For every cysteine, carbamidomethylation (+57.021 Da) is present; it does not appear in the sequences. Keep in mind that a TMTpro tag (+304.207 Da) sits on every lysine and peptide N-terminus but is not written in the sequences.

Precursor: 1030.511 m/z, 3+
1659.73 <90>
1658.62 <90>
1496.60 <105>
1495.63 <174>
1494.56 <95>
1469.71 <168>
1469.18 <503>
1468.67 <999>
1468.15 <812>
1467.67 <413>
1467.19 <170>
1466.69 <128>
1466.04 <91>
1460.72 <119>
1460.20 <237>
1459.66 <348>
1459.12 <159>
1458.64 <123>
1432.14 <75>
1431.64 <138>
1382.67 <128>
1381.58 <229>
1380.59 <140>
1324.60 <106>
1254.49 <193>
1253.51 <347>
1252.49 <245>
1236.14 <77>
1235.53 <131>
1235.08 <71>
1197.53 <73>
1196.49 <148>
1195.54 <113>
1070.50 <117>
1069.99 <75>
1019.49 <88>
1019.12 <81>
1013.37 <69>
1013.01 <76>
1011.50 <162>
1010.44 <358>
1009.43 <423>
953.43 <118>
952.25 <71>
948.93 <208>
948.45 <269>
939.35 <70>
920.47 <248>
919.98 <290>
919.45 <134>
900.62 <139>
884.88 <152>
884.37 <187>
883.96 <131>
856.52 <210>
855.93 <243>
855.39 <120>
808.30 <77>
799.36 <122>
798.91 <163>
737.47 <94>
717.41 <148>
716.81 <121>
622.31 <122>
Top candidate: KYPNSSFYNGAGWGGSGESTSTAR [0.99]
Modified residues: only the fixed ones | Calculated mass: 3088.5136 Da | Share of listed intensity explained: 21% | Cleavages seen: 13 of 23 | Protein: Large secreted protein (KY5_7925, A0A291QN84) | Stretches of unproven order: P3-F7, G15-S16, G17-E18, S19-A23
Annotation:
m/z 622.31: y6
m/z 716.81: b7++
m/z 737.47: b1
m/z 808.30: y8
m/z 855.39: b9++
m/z 883.96: b10++
m/z 900.62: b2
m/z 919.45: b11++
m/z 948.45: b12++
m/z 952.25: y10
m/z 1009.43: y11
m/z 1069.99: b14++
m/z 1195.54: y12
m/z 1235.08: b18++
m/z 1252.49: y13
m/z 1380.59: y15
m/z 1458.64: b23++
m/z 1494.56: y16

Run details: Derived from Streptomyces formicae. Sample conditions: material: whole-cell biomass; medium: SFM agar; time: 5 days growth. Digestion was done with trypsin. Fragmentation by CID; spectra measured on Orbitrap Eclipse. The fragment scans are low resolution (about ±0.5 m/z).